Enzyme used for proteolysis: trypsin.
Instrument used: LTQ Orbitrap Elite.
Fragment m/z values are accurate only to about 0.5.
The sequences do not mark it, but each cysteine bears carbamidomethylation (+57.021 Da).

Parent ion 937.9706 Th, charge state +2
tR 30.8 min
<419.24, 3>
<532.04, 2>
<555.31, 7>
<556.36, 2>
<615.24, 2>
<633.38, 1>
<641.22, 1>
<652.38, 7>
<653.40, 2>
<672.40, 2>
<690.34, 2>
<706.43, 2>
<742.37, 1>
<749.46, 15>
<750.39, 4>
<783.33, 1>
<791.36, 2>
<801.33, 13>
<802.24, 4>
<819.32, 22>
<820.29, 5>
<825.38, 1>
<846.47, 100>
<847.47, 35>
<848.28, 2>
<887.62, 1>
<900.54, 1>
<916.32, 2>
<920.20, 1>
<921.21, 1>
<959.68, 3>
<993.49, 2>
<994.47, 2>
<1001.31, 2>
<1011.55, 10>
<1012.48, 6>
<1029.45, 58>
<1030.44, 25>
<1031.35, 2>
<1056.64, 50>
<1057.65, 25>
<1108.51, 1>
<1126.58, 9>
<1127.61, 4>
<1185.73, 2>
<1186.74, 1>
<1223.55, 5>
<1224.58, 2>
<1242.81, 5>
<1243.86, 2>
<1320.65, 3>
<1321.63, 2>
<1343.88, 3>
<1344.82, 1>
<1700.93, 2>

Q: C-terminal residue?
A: Arginine (R).

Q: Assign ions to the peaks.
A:
555.31,y5
652.38,y6
749.46,y7
846.47,y8
959.68,y9
1056.64,y10
1242.81,y12
1343.88,y13
690.34,b6
819.32,b7
916.32,b8
1029.45,b9
1126.58,b10
1223.55,b11
1320.65,b12
615.24,b5-H2O
801.33,b7-H2O
1011.55,b9-H2O
1108.51,b10-H2O
556.36,y5 iso1
653.40,y6 iso1
750.39,y7 iso1
802.24,b7-H2O iso1
820.29,b7 iso1
847.47,y8 iso1
1030.44,b9 iso1
1057.65,y10 iso1
1127.61,b10 iso1
1224.58,b11 iso1
1243.86,y12 iso1
1321.63,b12 iso1
1344.82,y13 iso1

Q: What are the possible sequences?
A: LCEETGEPLPPPPPVSR (0.99)

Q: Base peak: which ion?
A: mz=846.47; ion=y8; description=the last 8 residues (PPPPPVSR), charge 1+